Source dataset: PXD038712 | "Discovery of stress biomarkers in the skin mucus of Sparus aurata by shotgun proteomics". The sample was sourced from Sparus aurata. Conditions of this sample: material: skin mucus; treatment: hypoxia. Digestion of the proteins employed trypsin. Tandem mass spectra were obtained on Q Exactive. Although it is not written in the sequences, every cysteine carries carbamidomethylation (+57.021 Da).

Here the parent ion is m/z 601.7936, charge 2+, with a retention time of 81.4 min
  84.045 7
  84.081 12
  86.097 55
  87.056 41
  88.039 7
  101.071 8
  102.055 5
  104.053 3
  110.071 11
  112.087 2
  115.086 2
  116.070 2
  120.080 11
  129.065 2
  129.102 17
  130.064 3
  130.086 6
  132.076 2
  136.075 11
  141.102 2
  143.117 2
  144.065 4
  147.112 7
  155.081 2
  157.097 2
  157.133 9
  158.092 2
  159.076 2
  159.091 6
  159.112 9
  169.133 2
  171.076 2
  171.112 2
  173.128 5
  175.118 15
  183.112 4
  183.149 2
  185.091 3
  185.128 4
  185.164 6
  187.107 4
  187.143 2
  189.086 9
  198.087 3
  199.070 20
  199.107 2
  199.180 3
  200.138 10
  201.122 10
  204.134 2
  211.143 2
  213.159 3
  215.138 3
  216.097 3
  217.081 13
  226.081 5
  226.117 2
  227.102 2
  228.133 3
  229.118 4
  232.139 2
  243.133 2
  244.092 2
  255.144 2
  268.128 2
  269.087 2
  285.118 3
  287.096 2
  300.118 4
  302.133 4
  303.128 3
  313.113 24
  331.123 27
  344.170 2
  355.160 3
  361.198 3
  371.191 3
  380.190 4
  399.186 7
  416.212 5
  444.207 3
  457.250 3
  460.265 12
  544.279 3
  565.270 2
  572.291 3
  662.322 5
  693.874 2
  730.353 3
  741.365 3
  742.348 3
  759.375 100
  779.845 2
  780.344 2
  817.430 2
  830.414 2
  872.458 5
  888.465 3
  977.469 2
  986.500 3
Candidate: DTNIPSDVWR
Estimated confidence: 99%
Modifications: none
Chemical formula: C52H79N15O18
Error: -0.1 ppm
Intensity explained: 62%
Organism: Sparus aurata
Observed mass: 1201.573 Da
Order taken from the database: S6-D7
Assigned peaks: 86.097 -> Imm-L/I | 87.056 -> Imm-N | 88.039 -> a1 | 112.087 -> Imm-R-NH3 | 157.097 -> internal PS-CO | 158.092 -> y1-NH3 | 159.091 -> Imm-W | 175.118 -> y1 | 183.149 -> internal IP-CO | 185.091 -> internal PS | 189.086 -> a2 | 198.087 -> internal TN-H2O | 199.070 -> b2-H2O | 200.138 -> internal NI-CO | 211.143 -> internal IP | 216.097 -> internal TN | 217.081 -> b2 | 228.133 -> internal NI | 300.118 -> internal PSD | 302.133 -> internal SDV | 303.128 -> a3 | 313.113 -> b3-H2O | 331.123 -> b3 | 344.170 -> y2-NH3 | 361.198 -> y2 | 380.190 -> y6 2+ | 399.186 -> internal PSDV | 416.212 -> a4 | 444.207 -> b4 | 460.265 -> y3 | 544.279 -> y9 2+ | 662.322 -> y5 | 741.365 -> y6-H2O | 742.348 -> y6-NH3 | 759.375 -> y6 | 872.458 -> y7 | 986.500 -> y8